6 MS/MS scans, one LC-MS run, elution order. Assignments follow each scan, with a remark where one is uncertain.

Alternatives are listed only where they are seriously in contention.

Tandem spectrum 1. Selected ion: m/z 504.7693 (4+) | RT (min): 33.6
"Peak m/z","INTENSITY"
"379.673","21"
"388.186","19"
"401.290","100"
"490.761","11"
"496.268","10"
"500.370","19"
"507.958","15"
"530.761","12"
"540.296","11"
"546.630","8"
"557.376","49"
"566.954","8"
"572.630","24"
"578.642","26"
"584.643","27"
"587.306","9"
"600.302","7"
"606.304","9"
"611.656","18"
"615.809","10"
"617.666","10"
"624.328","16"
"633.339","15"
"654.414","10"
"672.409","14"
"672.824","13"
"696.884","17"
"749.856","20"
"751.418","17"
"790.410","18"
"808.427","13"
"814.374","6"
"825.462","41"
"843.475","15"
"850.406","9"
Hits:
1. FVDDKKGFVLGNDGVLLR with an aluminium ion in place of three protons (+23.958 Da) (unlocalised) (prob. 40%)
Precursor neutral mass: 2015.048 Da
Peaks accounted for: y3+ (401.290), y5+ (557.376), y6+ (672.409), y8+ (843.475), b7+ (814.374), b9++ (530.761), b10++ (587.306), b11++ (615.809), b12++ (672.824), y8-H2O+ (825.462), b14-H2O++ (749.856)

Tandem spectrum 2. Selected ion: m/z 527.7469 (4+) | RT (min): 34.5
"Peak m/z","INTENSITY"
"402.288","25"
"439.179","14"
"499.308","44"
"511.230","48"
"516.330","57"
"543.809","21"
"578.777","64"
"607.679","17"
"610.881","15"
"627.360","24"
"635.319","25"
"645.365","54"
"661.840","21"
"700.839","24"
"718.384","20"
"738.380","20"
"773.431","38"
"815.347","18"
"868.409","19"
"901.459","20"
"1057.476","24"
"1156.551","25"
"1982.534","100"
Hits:
1. LMEYGNMLVMEQENVKR with an aluminium ion in place of three protons (+23.958 Da); the site is not settled (prob. 90%)
Precursor neutral mass: 2106.958 Da
Peaks accounted for: y3+ (402.288), y4+ (516.330), y6+ (773.431), y8+ (1057.476), y9+ (1156.551), y9++ (578.777), y10++ (635.319), y11++ (700.839), y4-NH3+ (499.308), y5-H2O+ (627.360)

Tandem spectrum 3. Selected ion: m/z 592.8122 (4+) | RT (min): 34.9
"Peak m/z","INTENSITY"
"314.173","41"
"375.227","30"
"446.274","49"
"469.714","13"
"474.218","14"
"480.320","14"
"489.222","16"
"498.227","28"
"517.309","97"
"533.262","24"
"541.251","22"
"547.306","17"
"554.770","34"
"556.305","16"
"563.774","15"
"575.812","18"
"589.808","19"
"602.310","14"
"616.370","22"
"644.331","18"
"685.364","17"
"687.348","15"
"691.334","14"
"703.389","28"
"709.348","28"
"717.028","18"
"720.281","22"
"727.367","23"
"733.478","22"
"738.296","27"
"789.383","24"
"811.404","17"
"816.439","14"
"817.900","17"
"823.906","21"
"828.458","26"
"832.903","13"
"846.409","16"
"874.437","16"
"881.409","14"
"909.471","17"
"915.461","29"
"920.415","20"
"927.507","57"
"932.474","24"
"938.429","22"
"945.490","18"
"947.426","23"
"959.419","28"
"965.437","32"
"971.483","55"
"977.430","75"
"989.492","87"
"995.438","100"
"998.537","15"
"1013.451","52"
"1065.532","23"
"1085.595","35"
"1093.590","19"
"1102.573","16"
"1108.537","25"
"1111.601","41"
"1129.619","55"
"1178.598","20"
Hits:
1. LAELSEKGVTTIIGGGDSVAAVEK and an aluminium ion in place of three protons (+23.958 Da), position not fixed by the fragments (prob. 40%)
Precursor neutral mass: 2367.220 Da
Peaks accounted for: y3+ (375.227), y5+ (517.309), y6+ (616.370), y7+ (703.389), y11+ (1013.451), y12++ (563.774), y20++ (971.483), b3+ (314.173), b8+ (828.458), b9+ (927.507), b11+ (1129.619), y9-H2O+ (881.409), y10-H2O+ (938.429), y10-H2O++ (469.714), y11-H2O+ (995.438), y11-H2O++ (498.227), y12-H2O+ (1108.537), y12-H2O++ (554.770), b11-H2O+ (1111.601), b11-H2O++ (556.305), b23-H2O++ (1102.573)

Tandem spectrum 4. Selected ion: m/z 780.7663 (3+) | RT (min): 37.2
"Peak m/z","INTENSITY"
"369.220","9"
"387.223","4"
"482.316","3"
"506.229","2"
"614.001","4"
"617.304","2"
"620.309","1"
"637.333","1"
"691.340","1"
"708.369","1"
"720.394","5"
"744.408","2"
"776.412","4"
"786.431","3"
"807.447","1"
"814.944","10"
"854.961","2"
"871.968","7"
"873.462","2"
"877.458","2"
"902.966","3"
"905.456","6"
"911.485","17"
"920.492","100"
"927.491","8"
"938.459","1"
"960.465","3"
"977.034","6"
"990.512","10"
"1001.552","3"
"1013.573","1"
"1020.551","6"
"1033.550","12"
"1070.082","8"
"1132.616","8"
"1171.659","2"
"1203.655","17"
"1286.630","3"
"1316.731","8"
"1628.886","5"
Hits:
1. TVVSVPC(cam)GPSALAVKEAAWGLAR picked at isotope +1 (prob. 90%)
Bond coverage: 8 of 22
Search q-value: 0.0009
Precursor neutral mass: 2339.277 Da (M+1 peak)
Order not shown by the fragments: T1-V2, P6-L12, A13-V14, A17-R23
Peaks accounted for: y7+ (744.408), y8+ (873.462), y9+ (1001.552), y11+ (1171.659), y18++ (927.491), y19++ (977.034), y20++ (1020.551), y21++ (1070.082), b4+ (387.223), b4-H2O+ (369.220)

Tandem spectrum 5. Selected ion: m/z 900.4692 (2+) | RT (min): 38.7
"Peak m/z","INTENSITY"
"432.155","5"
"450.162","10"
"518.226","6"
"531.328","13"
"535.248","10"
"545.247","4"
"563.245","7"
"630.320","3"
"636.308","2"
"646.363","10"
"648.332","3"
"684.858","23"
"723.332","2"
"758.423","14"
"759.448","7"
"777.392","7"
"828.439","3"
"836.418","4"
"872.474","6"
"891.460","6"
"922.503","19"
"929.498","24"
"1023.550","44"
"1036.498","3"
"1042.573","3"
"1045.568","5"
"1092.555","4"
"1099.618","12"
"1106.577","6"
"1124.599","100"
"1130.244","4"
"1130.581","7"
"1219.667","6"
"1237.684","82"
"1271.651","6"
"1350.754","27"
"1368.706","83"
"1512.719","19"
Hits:
1. GSSW(diox)LLTTYLDKDLR (prob. 85%)
Bond coverage: 10 of 14
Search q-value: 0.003
Taxon: Arabidopsis thaliana
Precursor neutral mass: 1798.924 Da
Order not shown by the fragments: G1-S2, S3-W4, K12-D13, L14-R15
Peaks accounted for: y4+ (531.328), y5+ (646.363), y6+ (759.448), y7+ (922.503), y8+ (1023.550), y9+ (1124.599), y10+ (1237.684), y11+ (1350.754), y13++ (828.439), b4+ (450.162), b5+ (563.245), b7+ (777.392), b13+ (1512.719), y9-H2O+ (1106.577), y10-H2O+ (1219.667), b4-H2O+ (432.155), prec-H2O++ (891.460)

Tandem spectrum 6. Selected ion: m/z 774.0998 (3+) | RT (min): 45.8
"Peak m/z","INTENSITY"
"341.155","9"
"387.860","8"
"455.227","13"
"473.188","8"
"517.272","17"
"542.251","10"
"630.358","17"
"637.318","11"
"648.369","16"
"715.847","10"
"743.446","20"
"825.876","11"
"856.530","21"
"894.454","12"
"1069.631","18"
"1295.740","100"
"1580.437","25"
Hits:
1. PEVESLVASLPEGGVLLLENVR (prob. 90%)
Bond coverage: 7 of 21
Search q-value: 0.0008
Taxon: Arabidopsis thaliana
Precursor neutral mass: 2319.278 Da
Order not shown by the fragments: P1-S5, L6-L10, P11-E12, G13-V15, E19-R22
Peaks accounted for: y4+ (517.272), y5+ (630.358), y6+ (743.446), y7+ (856.530), y10+ (1069.631), y12+ (1295.740), y12++ (648.369), b5+ (542.251), b6-H2O+ (637.318), b9-H2O+ (894.454)

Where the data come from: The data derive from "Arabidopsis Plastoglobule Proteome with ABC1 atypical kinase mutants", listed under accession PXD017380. The material is from Arabidopsis thaliana. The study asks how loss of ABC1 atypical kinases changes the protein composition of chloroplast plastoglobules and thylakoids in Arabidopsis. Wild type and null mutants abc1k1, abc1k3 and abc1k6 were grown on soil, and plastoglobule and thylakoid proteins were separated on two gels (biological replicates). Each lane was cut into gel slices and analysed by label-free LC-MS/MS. Sample details: strain: Col-0; time: 2.5 weeks growth; medium: soil, 16 hour photoperiod. The proteins were cleaved with trypsin. Acquired on Q Exactive.